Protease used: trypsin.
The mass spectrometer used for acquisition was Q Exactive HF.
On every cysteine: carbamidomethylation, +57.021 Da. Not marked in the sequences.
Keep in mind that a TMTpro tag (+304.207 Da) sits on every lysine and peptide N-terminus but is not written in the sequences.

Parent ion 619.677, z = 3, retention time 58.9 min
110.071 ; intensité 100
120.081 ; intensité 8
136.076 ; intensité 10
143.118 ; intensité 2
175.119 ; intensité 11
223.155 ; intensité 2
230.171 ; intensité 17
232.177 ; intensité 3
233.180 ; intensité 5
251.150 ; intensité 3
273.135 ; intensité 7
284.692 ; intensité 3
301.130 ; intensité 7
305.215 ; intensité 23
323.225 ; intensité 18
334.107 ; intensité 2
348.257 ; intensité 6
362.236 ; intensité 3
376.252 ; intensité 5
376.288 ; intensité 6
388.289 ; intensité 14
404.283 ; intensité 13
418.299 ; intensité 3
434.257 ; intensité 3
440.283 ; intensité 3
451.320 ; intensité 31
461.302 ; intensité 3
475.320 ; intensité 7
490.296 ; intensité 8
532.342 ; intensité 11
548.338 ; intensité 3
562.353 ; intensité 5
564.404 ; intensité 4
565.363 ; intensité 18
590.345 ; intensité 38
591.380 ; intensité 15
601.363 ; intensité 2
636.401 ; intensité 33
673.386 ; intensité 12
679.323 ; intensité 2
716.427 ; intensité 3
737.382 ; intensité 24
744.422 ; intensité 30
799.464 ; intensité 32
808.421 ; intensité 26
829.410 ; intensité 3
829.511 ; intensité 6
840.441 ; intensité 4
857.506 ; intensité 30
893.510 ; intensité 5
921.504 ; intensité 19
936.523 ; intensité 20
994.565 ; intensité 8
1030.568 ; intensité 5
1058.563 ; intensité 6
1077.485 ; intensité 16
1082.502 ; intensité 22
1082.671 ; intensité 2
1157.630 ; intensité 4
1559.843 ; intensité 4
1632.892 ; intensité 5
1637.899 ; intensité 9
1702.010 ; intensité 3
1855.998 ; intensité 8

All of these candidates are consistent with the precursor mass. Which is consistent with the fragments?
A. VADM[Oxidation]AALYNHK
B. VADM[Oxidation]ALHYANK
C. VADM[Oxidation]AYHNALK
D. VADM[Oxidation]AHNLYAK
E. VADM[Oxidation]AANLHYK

The peptide is VADM[Oxidation]ALHYANK (B). For the b and y ions, the match counts are 6 for A, 12 for B, 7 for C, 6 for D and 6 for E.

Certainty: confident, 99%
Fragment matches: H immonium (110.071); Y immonium (136.076); int. LH-CO (223.155); int. LH (251.150); int. HY-CO (273.135); int. HY (301.130); tag ion (305.215); int. ADM[Oxidation] (334.107); a1 (376.288); b1 (404.283); y1 (451.320); b2 (475.320); y2-NH3 (548.338); a3 (562.353); y2 (565.363); b3 (590.345); y3 (636.401); b4-CH4SO (673.386); b4 (737.382); b5-CH4SO (744.422); y4 (799.464); b5 (808.421); b6-CH4SO (857.506); a6 (893.510); b6 (921.504); y5 (936.523); b7-CH4SO (994.565); a7 (1030.568); b7 (1058.563); b8-CH4SO (1157.630)